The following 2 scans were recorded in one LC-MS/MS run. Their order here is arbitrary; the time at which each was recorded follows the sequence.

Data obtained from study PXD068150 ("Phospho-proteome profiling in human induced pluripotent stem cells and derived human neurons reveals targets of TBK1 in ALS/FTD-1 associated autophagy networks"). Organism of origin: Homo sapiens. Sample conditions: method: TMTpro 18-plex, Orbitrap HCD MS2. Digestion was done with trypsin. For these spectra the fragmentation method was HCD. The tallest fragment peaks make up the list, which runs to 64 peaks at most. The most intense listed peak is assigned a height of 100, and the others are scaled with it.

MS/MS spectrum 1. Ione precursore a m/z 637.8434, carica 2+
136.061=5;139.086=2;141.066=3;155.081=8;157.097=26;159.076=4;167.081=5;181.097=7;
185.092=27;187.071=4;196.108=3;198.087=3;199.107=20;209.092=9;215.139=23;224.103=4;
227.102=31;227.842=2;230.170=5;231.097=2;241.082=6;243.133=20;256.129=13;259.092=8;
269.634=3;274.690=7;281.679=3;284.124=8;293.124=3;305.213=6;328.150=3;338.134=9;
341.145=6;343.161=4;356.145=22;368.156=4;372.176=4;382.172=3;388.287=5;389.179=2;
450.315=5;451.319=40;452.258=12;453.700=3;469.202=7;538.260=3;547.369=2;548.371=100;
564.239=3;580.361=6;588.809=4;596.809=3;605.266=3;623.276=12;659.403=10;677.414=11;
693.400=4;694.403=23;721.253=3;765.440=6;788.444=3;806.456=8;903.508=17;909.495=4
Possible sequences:
1. LEEPEEPK[+304.2071] [0.99]
What each peak is: {"y_1": 451.319, "y_2": 548.371, "y_3": 677.414, "y_4": 806.456, "y_5": 903.508, "y_5++": 452.258, "b_2": 243.133, "b_3": 372.176, "y_3-H2O": 659.403, "y_4-H2O": 788.444, "a_2": 215.139, "int(EEP-H2O)": 338.134, "int(EEP)": 356.145, "whole tag": 305.213}
RT: 96.0 min

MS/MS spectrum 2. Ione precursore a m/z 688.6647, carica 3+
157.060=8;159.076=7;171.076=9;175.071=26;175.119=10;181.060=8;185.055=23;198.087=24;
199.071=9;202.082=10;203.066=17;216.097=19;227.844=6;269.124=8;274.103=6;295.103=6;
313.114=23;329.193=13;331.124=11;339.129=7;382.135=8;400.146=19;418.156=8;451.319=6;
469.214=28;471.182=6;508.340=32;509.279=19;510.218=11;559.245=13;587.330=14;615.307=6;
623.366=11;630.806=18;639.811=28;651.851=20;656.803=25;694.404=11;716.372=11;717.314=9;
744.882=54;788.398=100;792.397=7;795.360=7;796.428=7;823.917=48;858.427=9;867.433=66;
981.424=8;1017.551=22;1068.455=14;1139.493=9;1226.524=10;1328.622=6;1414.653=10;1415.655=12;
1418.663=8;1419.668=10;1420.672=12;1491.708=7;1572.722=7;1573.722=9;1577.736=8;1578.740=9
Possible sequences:
1. DSQSASGEERPPEADGK[+304.2071] [0.99]
What each peak is: {"y_1": 451.319, "y_2": 508.340, "y_3": 623.366, "y_4": 694.404, "y_7": 1017.551, "y_7++": 509.279, "y_8++": 587.330, "y_9++": 651.851, "y_10++": 716.372, "y_11++": 744.882, "y_12++": 788.398, "y_13++": 823.917, "y_14++": 867.433, "b_2": 203.066, "b_3": 331.124, "b_4": 418.156, "y_14-H2O++": 858.427, "b_2-H2O": 185.055, "b_3-H2O": 313.114, "b_4-H2O": 400.146, "b_5-H2O": 471.182, "a_2": 175.071, "int(SA)": 159.076, "int(SQ-H2O)": 198.087, "int(SQ)": 216.097, "int(SGE)": 274.103, "int(PPEAD)": 510.218}
RT: 83.5 min